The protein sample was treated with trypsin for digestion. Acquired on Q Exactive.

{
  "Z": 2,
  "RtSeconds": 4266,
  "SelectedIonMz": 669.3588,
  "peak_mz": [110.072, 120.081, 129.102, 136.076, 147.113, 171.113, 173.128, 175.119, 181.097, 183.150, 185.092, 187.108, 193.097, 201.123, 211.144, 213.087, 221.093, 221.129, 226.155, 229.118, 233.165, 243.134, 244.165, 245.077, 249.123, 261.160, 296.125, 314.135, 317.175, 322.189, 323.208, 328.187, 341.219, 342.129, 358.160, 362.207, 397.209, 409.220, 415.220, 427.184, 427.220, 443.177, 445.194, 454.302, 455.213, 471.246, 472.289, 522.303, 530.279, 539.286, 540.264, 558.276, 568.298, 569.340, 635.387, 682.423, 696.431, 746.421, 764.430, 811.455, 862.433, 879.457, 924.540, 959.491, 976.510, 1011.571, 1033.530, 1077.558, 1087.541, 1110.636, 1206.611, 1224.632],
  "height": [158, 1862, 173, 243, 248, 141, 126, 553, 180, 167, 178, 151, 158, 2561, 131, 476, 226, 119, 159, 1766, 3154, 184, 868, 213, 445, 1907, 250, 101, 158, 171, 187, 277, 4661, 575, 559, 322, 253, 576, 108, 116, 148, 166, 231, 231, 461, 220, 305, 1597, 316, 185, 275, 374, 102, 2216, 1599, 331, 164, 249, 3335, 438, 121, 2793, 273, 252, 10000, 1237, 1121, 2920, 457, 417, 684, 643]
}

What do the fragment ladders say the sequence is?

The neutral mass of the precursor (m/z 669.3588, 2+) is 1336.703 Da.

y fragments, read from the C-terminus, starting with one water and one proton (19.018):
y1 175.119: +156.101 = R
y2 322.189: +147.070 = F
y3 409.220: +87.031 = S
y4 522.303: +113.083 = L/I
y5 635.387: +113.084 = L/I
y6 764.430: +129.043 = E
y7 879.457: +115.027 = D
y8 976.510: +97.053 = P
y9 1077.558: +101.048 = T
y10 1224.632: +147.074 = F
Between the last y ion and the whole peptide (MH+): 113.08 = L/I

Series: b; read from: N-terminus; start: a proton (1.007):
b2 261.160: +260.153 = a gap (could be F + L/I, in either order)
b3 362.207: +101.047 = T

So the match is IFTPDEILSFR, and its mass works out to 1336.703 Da. The mass differences alone cannot distinguish L from I.

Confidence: confident, 99%
Interpreted peaks: 120.08 [imm F], 173.13 [internal LS-28], 175.12 [y1], 185.09 [internal PD-28], 201.12 [internal LS], 213.09 [internal PD], 221.13 [internal FT-28], 233.17 [a2], 243.13 [internal EI], 245.08 [internal DE], 249.12 [internal FT], 261.16 [b2], 296.13 [internal TPD-18], 314.14 [internal TPD], 322.19 [y2], 342.13 [internal PDE], 358.16 [internal DEI], 362.21 [b3], 409.22 [y3], 443.18 [internal TPDE], 455.21 [internal PDEI], 471.25 [internal DEIL], 522.30 [y4], 530.28 [y9-18^2], 539.29 [y9^2], 568.30 [internal PDEIL], 635.39 [y5], 746.42 [y6-18], 764.43 [y6], 862.43 [y7-17], 879.46 [y7], 959.49 [y8-17], 976.51 [y8], 1077.56 [y9], 1206.61 [y10-18], 1224.63 [y10]